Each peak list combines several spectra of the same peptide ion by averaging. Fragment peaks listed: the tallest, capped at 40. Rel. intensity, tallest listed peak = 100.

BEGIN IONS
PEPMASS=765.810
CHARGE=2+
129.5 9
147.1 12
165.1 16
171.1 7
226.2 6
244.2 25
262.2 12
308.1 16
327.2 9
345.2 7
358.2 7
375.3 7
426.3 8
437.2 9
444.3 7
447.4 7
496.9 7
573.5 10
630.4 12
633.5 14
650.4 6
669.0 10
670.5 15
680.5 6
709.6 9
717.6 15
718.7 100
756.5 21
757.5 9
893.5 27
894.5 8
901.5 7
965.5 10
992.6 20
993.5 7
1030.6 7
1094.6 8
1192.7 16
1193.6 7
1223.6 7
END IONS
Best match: M(ox)C(cam)EETM(ox)SGPTLDK
Probability: 0.99
Monoisotopic mass: 1529.6048 Da | Share of listed intensity explained: 29% | Cleavages seen: 9 of 12 | Order not shown by the fragments: M1-C2, T5-M6, P9-T10
Ions assigned:
147.1  y1
244.2  y2-H2O
262.2  y2
308.1  b2
358.2  y3-NH3
375.3  y3
437.2  b3
573.5  y5
630.4  y6
717.6  y7
965.5  y9
1094.6  y10
1223.6  y11

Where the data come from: Sample origin: Zea mays. The technique used to fragment the peptides was HCD. Low-resolution MS/MS; allow 0.5 m/z on fragment masses.